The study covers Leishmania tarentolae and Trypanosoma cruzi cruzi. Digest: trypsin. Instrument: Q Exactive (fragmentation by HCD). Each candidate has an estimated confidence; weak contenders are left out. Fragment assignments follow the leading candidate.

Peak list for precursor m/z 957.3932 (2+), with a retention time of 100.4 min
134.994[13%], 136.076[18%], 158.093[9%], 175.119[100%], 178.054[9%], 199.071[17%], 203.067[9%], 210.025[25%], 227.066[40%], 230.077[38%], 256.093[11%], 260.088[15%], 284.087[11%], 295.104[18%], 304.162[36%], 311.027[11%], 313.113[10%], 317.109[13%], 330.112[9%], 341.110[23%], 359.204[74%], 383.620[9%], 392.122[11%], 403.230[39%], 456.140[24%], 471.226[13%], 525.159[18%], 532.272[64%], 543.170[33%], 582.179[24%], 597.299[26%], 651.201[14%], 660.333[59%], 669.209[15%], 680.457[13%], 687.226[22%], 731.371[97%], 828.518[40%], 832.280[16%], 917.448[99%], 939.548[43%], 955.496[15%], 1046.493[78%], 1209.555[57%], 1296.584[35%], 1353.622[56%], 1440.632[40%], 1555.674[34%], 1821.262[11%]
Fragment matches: 136.076: Y immonium, 158.093: y1-NH3+, 175.119: y1+, 203.067: int DS, 227.066: b2-H2O+, 230.077: int DGG, 260.088: int GDS, 284.087: b3-H2O+, 304.162: y2+, 317.109: int GGDS, 341.110: b4-H2O+, 403.230: y3+, 456.140: b5-H2O+, 532.272: y4+, 543.170: b6-H2O+, 660.333: y5+, 687.226: b8-H2O+, 731.371: y6+, 917.448: y7+, 1046.493: y8+, 1209.555: y9+, 1296.584: y10+, 1353.622: y11+, 1440.632: y12+, 1555.674: y13+
Best candidate: EDGGDSGSYEWAQEVER (prob. 99%)
PTMs: none | Formula: C79H112N22O34 | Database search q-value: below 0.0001 | Taxon: Leishmania tarentolae | Neutral mass: 1912.772 Da